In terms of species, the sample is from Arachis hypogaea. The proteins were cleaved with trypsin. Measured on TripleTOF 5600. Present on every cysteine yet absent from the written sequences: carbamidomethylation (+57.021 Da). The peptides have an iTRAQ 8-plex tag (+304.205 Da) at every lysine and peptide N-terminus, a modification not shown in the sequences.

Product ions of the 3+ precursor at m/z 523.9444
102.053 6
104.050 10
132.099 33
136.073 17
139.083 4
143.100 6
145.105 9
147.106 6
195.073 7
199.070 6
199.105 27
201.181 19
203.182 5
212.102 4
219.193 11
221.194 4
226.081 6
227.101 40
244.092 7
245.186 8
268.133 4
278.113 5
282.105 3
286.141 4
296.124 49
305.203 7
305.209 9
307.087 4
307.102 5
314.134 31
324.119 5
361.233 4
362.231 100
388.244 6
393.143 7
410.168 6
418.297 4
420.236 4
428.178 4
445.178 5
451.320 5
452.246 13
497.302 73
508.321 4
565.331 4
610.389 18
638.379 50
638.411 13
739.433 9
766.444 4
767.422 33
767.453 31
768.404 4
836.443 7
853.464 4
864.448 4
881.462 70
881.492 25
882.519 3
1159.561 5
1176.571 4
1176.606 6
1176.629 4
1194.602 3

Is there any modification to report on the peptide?
No modification to report.

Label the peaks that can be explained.
245.19 y2 +LL, 362.23 b1 +G, 638.38 b3 +YI, 767.42 b4 +E, 881.46 b5 +N, 1194.60 b8 +PES, 864.45 b5-NH3, 1176.57 b8-H2O, 497.30 a2, 610.39 a3, 853.46 a5, 199.11 PE-CO internal, 212.10 NP internal, 226.08 EN-H2O internal, 227.10 PE internal, 244.09 EN internal, 296.12 PES-H2O internal, 314.13 PES internal, 428.18 NPES internal, 136.07 immonium Y, 305.21 whole tag

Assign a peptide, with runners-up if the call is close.
GYIENPESMLL (0.99)

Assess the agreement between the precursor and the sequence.
The deviation from the calculated m/z of 523.9427 is +3.2 ppm.